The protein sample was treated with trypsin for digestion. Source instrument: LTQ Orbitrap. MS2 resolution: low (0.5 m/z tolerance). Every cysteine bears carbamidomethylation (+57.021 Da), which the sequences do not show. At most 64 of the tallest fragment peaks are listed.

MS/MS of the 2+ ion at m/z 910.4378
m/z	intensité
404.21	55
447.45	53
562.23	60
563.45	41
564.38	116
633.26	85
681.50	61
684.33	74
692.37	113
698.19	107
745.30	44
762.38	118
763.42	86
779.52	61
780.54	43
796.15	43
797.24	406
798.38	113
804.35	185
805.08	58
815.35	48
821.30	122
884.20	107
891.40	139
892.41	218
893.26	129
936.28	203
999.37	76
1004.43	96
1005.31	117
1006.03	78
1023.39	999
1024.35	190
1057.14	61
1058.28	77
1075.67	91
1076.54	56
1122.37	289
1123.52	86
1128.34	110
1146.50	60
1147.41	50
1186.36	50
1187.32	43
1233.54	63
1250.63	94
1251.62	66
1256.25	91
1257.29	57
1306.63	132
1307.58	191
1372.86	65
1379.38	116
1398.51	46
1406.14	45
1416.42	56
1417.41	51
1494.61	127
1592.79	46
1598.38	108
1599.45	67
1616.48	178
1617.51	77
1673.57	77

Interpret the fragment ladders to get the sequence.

For the precursor at m/z 910.4378 in charge state 2+, the neutral mass is 1818.861 Da.

Start at 19.018 (water plus a proton) and follow the y series from the C-terminus:
y(n) 404.21: +385.19 = an unresolved gap
y(n) 564.38: +160.17 = C(+57.02)
y(n) 692.37: +127.99 = K/Q
y(n) 821.30: +128.93 = E
y(n) 936.28: +114.98 = D
y(n) 1023.39: +87.11 = S
y(n) 1122.37: +98.98 = V
y(n) 1250.63: +128.26 = K/Q
y(n) 1379.38: +128.75 = E
y(n) 1494.61: +115.23 = D
From: last y ion; to: whole peptide (MH+); difference: 325.26 = an unresolved gap

b ions, from the N-terminus, starting at a proton (1.007):
b(n) 698.19: +697.18 = an unresolved gap
b(n) 797.24: +99.05 = V
b(n) 884.20: +86.96 = S
b(n) 999.37: +115.17 = D
b(n) 1128.34: +128.97 = E
b(n) 1256.25: +127.91 = K/Q
b(n) 1416.42: +160.17 = C(+57.02)
b(n) 1616.48: +200.06 = a gap consistent with A + E, or L/I + S, or T + V
b(n) 1673.57: +57.09 = G
From the last b ion to the whole peptide (MH+ - H2O): 128.29 = K/Q

Putting the steps together: {325.26}DE(K/Q)VSDE(K/Q)C{200.06}G(K/Q). This is not a full sequence.

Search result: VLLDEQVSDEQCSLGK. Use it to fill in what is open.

325.26 Da is VLL, whose residues add up to 325.237.
200.06 Da is SL, whose residues add up to 200.116.
The peptide's calculated mass is 1818.867 Da.

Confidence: 99%
Fragment assignments:
  404.21 y4
  564.38 y5
  692.37 y6
  698.19 b6
  797.24 b7
  798.38 b7 isotope
  804.35 y14++ or y7-NH3
  821.30 y7
  884.20 b8
  936.28 y8
  999.37 b9
  1005.31 y9-H2O
  1023.39 y9
  1024.35 y9 isotope
  1122.37 y10
  1123.52 y10 isotope
  1128.34 b10
  1233.54 y11-NH3
  1250.63 y11
  1251.62 y11 isotope
  1256.25 b11
  1257.29 b11 isotope
  1379.38 y12
  1398.51 b12-H2O
  1416.42 b12
  1417.41 b12 isotope
  1494.61 y13
  1616.48 b14
  1617.51 b14 isotope
  1673.57 b15